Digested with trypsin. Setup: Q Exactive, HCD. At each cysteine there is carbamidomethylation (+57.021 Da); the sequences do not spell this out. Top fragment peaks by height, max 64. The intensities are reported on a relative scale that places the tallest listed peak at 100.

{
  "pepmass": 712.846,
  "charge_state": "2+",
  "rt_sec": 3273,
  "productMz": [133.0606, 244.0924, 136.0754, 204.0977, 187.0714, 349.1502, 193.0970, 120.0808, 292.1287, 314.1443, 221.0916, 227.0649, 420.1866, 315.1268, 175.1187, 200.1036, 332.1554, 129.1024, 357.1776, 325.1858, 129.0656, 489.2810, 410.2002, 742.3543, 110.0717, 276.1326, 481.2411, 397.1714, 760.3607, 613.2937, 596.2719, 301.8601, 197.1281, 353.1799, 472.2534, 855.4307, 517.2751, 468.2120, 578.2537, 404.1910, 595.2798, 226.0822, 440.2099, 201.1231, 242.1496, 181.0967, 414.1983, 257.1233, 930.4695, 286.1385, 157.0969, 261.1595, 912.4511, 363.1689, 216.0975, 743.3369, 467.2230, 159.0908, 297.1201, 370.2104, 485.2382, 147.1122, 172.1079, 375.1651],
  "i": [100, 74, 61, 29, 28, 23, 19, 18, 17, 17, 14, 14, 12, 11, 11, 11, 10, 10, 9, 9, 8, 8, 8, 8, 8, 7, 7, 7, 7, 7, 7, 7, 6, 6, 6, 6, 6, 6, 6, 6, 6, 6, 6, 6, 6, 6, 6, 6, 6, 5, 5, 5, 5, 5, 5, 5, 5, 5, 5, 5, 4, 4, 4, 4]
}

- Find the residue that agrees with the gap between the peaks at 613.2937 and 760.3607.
  Delta = 147.0670; match: phenylalanine (F) (residue mass 147.0684).

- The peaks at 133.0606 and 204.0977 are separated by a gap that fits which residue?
  Gap of 71.0371 observed, consistent with residue mass 71.0371 for alanine (A).

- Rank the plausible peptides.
  DQLGAGAFLGYQAN
Confidence: good, 95%

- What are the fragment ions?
  120.0808,imm. F
129.0656,internal-GA
133.0606,y1
136.0754,imm. Y
172.1079,internal-QA-CO
187.0714,y2-NH3
193.0970,internal-GY-CO
200.1036,internal-QA
204.0977,y2
216.0975,a2
221.0916,internal-GY
226.0822,b2-H2O
227.0649,b2-NH3
242.1496,internal-QL
244.0924,b2
257.1233,internal-GAGA
261.1595,internal-FL
276.1326,internal-GAF
292.1287,internal-YQ
314.1443,y3-H2O
315.1268,y3-NH3
332.1554,y3
349.1502,internal-GYQ
357.1776,b3
363.1689,internal-YQA
370.2104,internal-QLGA
397.1714,b4-NH3
414.1983,b4
420.1866,internal-GYQA
467.2230,b5-H2O
468.2120,b5-NH3
481.2411,internal-FLGY
485.2382,b5
595.2798,b7-H2O
596.2719,b7-NH3
613.2937,b7
742.3543,b8-H2O
743.3369,b8-NH3
760.3607,b8
855.4307,b9-H2O
912.4511,b10-H2O
930.4695,b10

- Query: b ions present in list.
  b2, b3, b4, b5, b7, b8 and b10.